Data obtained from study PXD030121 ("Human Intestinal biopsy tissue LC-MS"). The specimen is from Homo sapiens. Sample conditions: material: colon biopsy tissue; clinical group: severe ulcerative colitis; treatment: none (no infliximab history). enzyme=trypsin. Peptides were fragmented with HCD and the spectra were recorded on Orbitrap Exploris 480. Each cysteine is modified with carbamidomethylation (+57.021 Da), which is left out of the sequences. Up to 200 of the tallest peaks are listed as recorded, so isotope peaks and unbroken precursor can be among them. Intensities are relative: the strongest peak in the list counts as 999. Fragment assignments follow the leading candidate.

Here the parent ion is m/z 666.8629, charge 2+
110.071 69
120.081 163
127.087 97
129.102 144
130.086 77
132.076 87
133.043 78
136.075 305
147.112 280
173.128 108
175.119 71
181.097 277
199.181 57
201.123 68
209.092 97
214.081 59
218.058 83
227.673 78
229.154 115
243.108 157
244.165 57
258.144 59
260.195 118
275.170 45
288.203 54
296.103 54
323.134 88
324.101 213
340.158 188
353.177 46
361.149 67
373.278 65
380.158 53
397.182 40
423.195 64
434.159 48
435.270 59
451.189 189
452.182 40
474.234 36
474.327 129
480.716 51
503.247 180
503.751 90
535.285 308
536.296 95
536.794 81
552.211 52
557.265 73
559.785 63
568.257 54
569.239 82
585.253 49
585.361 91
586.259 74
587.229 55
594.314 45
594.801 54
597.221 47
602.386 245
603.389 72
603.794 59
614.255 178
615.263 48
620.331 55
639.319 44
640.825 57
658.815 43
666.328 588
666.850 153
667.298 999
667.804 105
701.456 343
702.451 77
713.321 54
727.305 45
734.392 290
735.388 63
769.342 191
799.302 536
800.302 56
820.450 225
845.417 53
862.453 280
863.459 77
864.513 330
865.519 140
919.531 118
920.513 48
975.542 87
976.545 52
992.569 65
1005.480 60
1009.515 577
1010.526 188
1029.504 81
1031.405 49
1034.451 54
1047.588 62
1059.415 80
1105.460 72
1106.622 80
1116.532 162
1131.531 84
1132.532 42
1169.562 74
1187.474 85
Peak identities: y1 +K = 147.112; y2 +L = 260.195; y3 +I = 373.278; y4 +T = 474.327; y5 +Q = 602.386; y6 +V = 701.456; y7 +Y = 864.513; y8 +Q = 992.569; y9 +N = 1106.622; y1-H2O = 129.102; y1-NH3 = 130.086; y5-NH3 = 585.361; y8-NH3 = 975.542; b2-H2O = 209.092; b3-H2O = 323.134; b4-H2O = 451.189; b4-NH3 = 452.182; b5-H2O = 614.255; b6-H2O = 713.321; b10-NH3 = 1169.562; internal PNQ = 340.158; imm. Y = 136.075; y5 M+1 = 603.389; b5-H2O M+1 = 615.263; y7 M+1 = 865.519; y8-NH3 M+1 = 976.545
Peptide matches: {"EPNQYVQTILK": 0.99}
Chemical formula: C60H97N15O19
Share of listed intensity explained: 27%
Cleavages seen: 9 of 10
Protein match: Ral GTPase-activating protein subunit beta (RALGAPB, Q86X10)
Location: 111-121
Species: Homo sapiens
Measured neutral mass: 1331.711 Da